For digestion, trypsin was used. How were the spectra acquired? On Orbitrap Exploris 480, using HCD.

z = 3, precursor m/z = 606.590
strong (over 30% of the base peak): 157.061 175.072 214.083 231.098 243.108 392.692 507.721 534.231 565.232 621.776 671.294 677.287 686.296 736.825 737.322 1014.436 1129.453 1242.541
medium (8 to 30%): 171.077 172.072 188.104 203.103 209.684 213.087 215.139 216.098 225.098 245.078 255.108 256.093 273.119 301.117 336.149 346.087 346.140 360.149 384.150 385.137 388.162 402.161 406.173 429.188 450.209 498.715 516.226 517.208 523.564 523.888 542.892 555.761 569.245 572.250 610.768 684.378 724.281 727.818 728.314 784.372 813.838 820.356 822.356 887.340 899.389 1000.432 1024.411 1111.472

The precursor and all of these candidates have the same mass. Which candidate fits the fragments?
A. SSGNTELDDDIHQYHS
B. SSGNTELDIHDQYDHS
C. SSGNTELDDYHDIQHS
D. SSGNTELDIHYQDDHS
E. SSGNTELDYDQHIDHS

SSGNTELDDDIHQYHS, candidate A.

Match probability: 99%
Peak labels: 157.061 is b2-18 | 172.072 is GN internal | 175.072 is b2 | 188.104 is NT-28 internal | 203.103 is TE-28 internal | 213.087 is TE-18 internal | 214.083 is b3-18 | 216.098 is NT internal | 225.098 is y2-18 | 231.098 is TE internal | 243.108 is y2 | 255.108 is GNT-18 internal | 273.119 is GNT internal | 336.149 is y5^2 | 346.087 is DDD internal | 346.140 is b4 | 388.162 is y3-18 | 392.692 is y6^2 | 402.161 is GNTE internal | 406.173 is y3 | 429.188 is HQY internal | 450.209 is y7^2 | 498.715 is y8-18^2 | 507.721 is y8^2 | 516.226 is y4-18 | 517.208 is y4-17 | 534.231 is y4 | 565.232 is y9^2 | 621.776 is y10^2 | 671.294 is y5 | 677.287 is y11-18^2 | 686.296 is y11^2 | 727.818 is y12-18^2 | 728.314 is y12-17^2 | 736.825 is y12^2 | 737.322 is y12^2 isotope | 784.372 is y6 | 813.838 is y14-17^2 | 822.356 is y14^2 | 899.389 is y7 | 1014.436 is y8 | 1129.453 is y9 | 1242.541 is y10